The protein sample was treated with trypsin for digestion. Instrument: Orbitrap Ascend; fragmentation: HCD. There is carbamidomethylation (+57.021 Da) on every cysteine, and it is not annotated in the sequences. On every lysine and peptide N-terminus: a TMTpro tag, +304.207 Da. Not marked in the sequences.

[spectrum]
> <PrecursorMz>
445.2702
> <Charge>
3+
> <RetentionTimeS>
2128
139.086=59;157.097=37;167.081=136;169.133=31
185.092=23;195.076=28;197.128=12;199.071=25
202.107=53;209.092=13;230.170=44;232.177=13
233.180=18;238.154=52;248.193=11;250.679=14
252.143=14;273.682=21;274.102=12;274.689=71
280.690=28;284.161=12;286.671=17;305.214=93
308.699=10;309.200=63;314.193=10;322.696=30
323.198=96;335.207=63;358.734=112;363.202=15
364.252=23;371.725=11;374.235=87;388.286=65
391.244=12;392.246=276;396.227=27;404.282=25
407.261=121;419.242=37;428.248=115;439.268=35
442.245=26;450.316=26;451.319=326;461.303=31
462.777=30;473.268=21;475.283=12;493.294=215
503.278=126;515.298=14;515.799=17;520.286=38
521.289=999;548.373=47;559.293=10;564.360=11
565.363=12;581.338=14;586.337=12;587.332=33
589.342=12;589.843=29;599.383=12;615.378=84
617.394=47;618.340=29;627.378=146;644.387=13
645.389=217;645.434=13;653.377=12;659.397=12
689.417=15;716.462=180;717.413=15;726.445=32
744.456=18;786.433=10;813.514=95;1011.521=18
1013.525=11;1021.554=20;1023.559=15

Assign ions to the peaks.
451.319 y1 +K; 548.373 y2 +P; 274.689 y2^2; 617.394 y3 +S(-h2o); 309.200 y3^2; 716.462 y4 +V; 358.734 y4^2; 813.514 y5 +P; 407.261 y5^2; 392.246 b1 +S; 521.289 b2 +E; 618.340 b3 +P; 717.413 b4 +V; 786.433 b5 +S(-h2o); 599.383 y3-H2O; 462.777 y6-H2O^2; 503.278 b2-H2O; 364.252 a1; 493.294 a2; 689.417 a4; 439.268 p-H2O^3; 139.086 internal S(-h2o)P-CO; 167.081 internal S(-h2o)P; 169.133 internal PV-CO; 197.128 internal PV; 363.202 internal PVS(-h2o)P; 305.214 whole tag

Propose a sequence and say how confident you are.
SEPVS(-h2o)PK
ID confidence: 90%
Runners-up: none close

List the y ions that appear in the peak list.
y1, y2, y3, y4 and y5.

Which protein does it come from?
Chromodomain-helicase-DNA-binding protein 9 (CHD9, Q3L8U1), residues 2075 to 2081.

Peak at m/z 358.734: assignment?
Ion y4^2 is the peak at m/z 358.734: the last 4 residues (VSPK), charge 2+.